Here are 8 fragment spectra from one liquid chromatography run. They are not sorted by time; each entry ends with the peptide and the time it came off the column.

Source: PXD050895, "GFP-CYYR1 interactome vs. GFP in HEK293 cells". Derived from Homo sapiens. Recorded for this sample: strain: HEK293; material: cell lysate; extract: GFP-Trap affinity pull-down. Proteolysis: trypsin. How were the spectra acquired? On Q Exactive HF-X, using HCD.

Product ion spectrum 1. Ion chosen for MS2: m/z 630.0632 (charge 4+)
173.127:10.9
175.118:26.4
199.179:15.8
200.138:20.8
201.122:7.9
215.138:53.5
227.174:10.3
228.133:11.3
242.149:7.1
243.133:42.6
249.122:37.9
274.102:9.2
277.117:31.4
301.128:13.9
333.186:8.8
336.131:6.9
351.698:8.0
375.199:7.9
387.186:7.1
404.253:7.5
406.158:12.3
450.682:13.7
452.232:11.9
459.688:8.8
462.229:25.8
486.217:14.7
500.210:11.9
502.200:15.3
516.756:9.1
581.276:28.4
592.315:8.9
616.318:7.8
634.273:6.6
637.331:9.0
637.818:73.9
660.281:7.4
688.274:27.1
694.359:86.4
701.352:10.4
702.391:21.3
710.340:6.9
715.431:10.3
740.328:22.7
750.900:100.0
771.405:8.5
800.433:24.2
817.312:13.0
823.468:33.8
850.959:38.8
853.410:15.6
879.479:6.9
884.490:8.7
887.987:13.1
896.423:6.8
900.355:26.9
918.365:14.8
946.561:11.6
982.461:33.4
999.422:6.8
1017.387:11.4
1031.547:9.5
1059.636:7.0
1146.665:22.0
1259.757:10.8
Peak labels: 173.127 internal TV-CO; 175.118 y1; 199.179 internal LI-CO; 201.122 internal TV; 215.138 internal LE-CO; 227.174 internal LI; 243.133 internal LE; 301.128 b2; 333.186 y3; 336.131 b5-NH3++; 450.682 b7-H2O++; 452.232 y8++; 459.688 b7++; 462.229 y4; 502.200 b4; 516.756 y9++; 581.276 y10++; 634.273 y6; 637.818 y11++; 660.281 a5; 688.274 b5; 694.359 y12++; 750.900 y13++; 800.433 y14++; 850.959 y15++; 900.355 b7-H2O; 918.365 b7; 999.422 b8-H2O
Likeliest peptide: HYSNWETVLILEELRGDEGTR [almost certain, 99%]
Eluted at 75.3 min

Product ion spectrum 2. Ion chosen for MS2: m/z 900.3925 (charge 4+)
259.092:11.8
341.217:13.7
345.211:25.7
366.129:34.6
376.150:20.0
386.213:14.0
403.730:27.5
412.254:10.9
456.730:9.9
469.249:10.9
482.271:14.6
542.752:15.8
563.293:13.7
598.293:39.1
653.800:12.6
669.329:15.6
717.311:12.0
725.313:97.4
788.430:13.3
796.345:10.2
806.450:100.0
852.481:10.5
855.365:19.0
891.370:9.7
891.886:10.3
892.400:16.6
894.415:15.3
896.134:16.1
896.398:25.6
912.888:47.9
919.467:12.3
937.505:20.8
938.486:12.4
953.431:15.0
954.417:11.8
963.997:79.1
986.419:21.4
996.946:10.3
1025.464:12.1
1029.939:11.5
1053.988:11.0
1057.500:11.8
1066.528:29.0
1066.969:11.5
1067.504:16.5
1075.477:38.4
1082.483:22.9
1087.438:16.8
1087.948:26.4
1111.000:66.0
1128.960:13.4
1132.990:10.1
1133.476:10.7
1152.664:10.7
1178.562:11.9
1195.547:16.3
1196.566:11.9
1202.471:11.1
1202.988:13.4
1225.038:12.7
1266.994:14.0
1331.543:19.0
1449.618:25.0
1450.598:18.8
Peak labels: 259.092 internal EE; 345.211 y3; 366.129 internal DSY; 376.150 internal YDP; 386.213 b3; 403.730 y7++; 456.730 b8++; 469.249 y8++; 482.271 y4; 542.752 b10++; 563.293 internal PQVHT; 598.293 b5; 653.800 y11-H2O++; 669.329 b6; 717.311 y18+++; 725.313 b13++; 788.430 y7-H2O; 806.450 y7; 855.365 b15++; 896.134 precursor-NH3++++; 912.888 b16++; 919.467 y8-H2O; 937.505 y8; 986.419 b17++; 1029.939 b18++; 1066.528 y9; 1066.969 y18-NH3++; 1075.477 y18++; 1087.438 b19++; 1087.948 b19++ isotope; 1128.960 b20-H2O++; 1132.990 y19++; 1178.562 y10-NH3; 1266.994 b22++; 1331.543 b23++; 1449.618 b13
Likeliest peptide: TRQPDAKDGDSYDPYDFSDTEEEMPQVHTPK [almost certain, 99%]
Eluted at 53.8 min

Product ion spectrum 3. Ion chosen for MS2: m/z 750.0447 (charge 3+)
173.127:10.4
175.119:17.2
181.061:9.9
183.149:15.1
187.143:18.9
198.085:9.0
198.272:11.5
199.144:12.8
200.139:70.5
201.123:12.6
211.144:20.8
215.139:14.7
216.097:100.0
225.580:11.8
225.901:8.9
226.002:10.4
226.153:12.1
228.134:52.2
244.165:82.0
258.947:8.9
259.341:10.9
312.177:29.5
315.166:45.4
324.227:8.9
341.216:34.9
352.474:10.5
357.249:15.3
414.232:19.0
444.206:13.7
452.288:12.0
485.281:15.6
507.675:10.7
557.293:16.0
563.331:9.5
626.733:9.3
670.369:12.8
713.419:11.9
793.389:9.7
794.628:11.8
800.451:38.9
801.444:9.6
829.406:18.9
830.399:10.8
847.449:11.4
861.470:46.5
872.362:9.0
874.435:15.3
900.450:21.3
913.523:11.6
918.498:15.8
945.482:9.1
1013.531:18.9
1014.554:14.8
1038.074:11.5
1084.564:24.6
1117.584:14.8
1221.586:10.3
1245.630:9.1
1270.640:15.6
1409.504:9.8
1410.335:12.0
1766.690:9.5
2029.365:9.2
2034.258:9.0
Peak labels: 200.139 a2; 226.153 y2-H2O; 228.134 b2; 244.165 y2; 324.227 internal LLP; 341.216 b3; 357.249 y3; 444.206 internal LSDQ; 452.288 internal QLLP; 557.293 b5; 670.369 b6; 713.419 y6; 800.451 y7; 874.435 b8; 913.523 y8; 1117.584 y10; 1245.630 y11
Likeliest peptide: NLITDICTEQCTLSDQLLPK [almost certain, 99%]
Eluted at 102.8 min

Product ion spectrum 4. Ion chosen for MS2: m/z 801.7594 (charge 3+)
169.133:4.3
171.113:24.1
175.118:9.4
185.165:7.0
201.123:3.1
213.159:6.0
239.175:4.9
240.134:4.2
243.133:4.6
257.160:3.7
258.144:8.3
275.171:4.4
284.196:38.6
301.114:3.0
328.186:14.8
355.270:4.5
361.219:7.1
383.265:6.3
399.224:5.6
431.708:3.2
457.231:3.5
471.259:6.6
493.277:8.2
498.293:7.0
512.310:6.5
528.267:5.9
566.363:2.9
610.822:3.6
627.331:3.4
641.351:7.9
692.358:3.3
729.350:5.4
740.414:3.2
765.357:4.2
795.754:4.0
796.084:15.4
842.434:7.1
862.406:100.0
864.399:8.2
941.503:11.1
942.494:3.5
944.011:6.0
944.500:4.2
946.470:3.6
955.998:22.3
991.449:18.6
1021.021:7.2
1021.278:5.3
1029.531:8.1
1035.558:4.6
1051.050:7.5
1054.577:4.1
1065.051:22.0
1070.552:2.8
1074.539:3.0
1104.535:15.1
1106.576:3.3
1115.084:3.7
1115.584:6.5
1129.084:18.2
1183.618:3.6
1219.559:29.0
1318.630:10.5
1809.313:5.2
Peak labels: 257.160 y2-H2O; 258.144 y2-NH3; 275.171 y2; 493.277 y4; 610.822 y11++; 729.350 b6; 795.754 precursor-H2O+++; 796.084 precursor-NH3+++; 842.434 b7; 941.503 b8; 955.998 b17++; 1021.021 b18-NH3++; 1029.531 b18++; 1035.558 y9; 1054.577 b9; 1065.051 b19++; 1129.084 b20++; 1183.618 b10
Likeliest peptide: SNRLEELVLENAGLRTDFAQK [almost certain, 99%]
Probable co-eluting peptide: AVLVDLEPGTMDSVR [z=2] - 171.113 b2; 175.118 y1; 284.196 b3; 361.219 y3; 383.265 b4; 498.293 b5; 740.414 b7; 765.357 y7; 862.406 y8; 991.449 y9; 1104.535 y10; 1219.559 y11; 1318.630 y12
Eluted at 70.5 min

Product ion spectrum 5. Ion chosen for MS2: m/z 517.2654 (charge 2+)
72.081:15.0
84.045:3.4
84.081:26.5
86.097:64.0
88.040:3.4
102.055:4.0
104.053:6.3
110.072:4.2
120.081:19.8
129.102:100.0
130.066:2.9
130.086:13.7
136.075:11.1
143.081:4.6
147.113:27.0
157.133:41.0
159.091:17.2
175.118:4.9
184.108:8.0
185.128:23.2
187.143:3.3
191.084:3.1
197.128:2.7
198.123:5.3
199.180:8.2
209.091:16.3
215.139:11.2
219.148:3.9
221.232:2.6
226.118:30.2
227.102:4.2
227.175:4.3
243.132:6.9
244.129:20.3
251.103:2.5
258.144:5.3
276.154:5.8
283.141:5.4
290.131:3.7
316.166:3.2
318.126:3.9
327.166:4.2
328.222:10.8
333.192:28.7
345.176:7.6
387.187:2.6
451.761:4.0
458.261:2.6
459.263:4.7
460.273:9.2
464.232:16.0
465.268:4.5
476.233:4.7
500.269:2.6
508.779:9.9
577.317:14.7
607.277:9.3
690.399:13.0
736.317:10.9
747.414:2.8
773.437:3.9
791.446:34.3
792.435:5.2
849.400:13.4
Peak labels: 84.045 immonium E-H2O; 84.081 immonium K-NH3; 86.097 immonium L/I; 102.055 immonium E; 104.053 immonium M; 129.102 y1-H2O; 130.086 y1-NH3; 147.113 y1; 157.133 a2; 185.128 b2; 258.144 y2-H2O; 276.154 y2; 387.187 y3-H2O; 476.233 y4; 607.277 y5; 736.317 y6; 849.400 y7
Likeliest peptide: ALLEMAEEK [almost certain, 99%]
Probable co-eluting peptide: DKTIIMWK [z=2] - 244.129 b2; 333.192 y2; 345.176 b3; 458.261 b4; 464.232 y3; 577.317 y4; 690.399 y5; 791.446 y6
Eluted at 46.4 min

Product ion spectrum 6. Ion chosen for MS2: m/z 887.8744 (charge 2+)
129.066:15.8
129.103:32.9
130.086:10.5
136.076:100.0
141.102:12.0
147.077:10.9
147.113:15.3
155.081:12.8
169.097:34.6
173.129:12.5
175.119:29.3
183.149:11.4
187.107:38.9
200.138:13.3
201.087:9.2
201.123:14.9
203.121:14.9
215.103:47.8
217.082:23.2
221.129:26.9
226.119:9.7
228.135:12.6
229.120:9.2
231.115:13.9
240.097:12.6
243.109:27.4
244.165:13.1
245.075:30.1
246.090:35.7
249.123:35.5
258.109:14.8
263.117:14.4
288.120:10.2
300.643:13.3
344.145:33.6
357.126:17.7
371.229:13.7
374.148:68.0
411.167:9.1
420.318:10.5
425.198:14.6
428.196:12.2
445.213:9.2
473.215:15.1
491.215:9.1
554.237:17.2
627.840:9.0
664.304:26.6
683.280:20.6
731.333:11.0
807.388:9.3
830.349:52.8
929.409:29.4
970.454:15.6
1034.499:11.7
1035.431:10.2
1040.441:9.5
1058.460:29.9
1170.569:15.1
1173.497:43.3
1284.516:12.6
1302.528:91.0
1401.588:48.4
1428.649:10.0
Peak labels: 175.119 y1; 246.090 b2; 344.145 internal VED; 357.126 b3-NH3; 374.148 b3; 425.198 y3; 473.215 b4; 491.215 internal DEVF; 554.237 y4; 683.280 y5; 830.349 y6; 929.409 y7; 1040.441 y8-H2O; 1058.460 y8; 1284.516 y10-H2O; 1302.528 y10; 1401.588 y11
Likeliest peptide: MNQVEDEVFEEFCR [almost certain, 99%]
Eluted at 83.3 min

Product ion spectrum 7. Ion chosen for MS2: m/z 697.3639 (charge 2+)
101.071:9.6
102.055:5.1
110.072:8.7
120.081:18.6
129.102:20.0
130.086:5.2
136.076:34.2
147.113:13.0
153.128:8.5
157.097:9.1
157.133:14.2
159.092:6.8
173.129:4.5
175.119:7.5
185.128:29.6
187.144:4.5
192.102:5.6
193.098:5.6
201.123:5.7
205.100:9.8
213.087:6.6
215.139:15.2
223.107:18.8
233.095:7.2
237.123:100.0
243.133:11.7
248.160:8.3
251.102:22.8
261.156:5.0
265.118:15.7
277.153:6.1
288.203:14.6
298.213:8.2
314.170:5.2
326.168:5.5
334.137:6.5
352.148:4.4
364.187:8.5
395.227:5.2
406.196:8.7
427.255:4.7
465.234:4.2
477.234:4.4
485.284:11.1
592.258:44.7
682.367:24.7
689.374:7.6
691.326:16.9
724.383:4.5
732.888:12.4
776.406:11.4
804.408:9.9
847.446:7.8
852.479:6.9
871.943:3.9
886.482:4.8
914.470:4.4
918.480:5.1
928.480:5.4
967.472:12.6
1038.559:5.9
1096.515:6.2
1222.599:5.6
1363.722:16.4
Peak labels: 102.055 immonium E; 129.102 y1-H2O; 130.086 y1-NH3; 136.076 immonium Y; 147.113 y1; 157.133 a2; 185.128 b2; 261.156 y2; 298.213 b3; 314.170 internal ALE; 406.196 internal LEY; 427.255 b4; 477.234 internal ALEY; 592.258 y5; 691.326 y6; 804.408 y7; 967.472 y8; 1096.515 y9
Likeliest peptide: LALEYIVPCMNK [almost certain, 99%]
Probable co-eluting peptide: TYSYLTPDLWKETVFTK [z=3] - 248.160 y2; 265.118 b2; 352.148 b3; 395.227 y3; 724.383 y6; 852.479 y7; 1038.559 y8; 1363.722 y11
Eluted at 78.8 min

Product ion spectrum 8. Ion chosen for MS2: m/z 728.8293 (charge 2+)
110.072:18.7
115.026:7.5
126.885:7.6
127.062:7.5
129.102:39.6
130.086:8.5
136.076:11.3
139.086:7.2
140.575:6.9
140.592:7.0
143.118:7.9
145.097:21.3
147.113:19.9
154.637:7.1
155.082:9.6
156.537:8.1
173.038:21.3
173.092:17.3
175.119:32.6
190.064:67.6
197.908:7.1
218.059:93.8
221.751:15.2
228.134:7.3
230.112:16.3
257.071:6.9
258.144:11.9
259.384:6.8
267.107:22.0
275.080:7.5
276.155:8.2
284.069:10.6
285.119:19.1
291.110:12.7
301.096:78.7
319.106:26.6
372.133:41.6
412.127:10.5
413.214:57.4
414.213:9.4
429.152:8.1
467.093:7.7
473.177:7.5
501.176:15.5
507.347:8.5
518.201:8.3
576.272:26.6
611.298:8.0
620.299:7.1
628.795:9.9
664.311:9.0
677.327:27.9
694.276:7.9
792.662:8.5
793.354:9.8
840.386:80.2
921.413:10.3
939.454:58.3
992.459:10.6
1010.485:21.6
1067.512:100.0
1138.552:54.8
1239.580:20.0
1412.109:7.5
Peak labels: 110.072 immonium H; 129.102 y1-H2O; 130.086 y1-NH3; 136.076 immonium Y; 145.097 internal TA-CO; 147.113 y1; 155.082 internal TA-H2O; 173.092 internal TA; 190.064 a2; 218.059 b2; 228.134 internal GAV; 230.112 internal TAG; 258.144 y2-H2O; 267.107 internal HE; 276.155 y2; 291.110 a3; 301.096 b3-H2O; 319.106 b3; 372.133 b4-H2O; 413.214 y3; 429.152 b5-H2O; 501.176 b6-NH3; 518.201 b6; 576.272 y4; 611.298 y11-H2O++; 620.299 y11++; 677.327 y5; 840.386 y6; 939.454 y7; 1010.485 y8; 1067.512 y9; 1138.552 y10
Likeliest peptide: NCTAGAVYTYHEK [almost certain, 99%]
Eluted at 27.3 min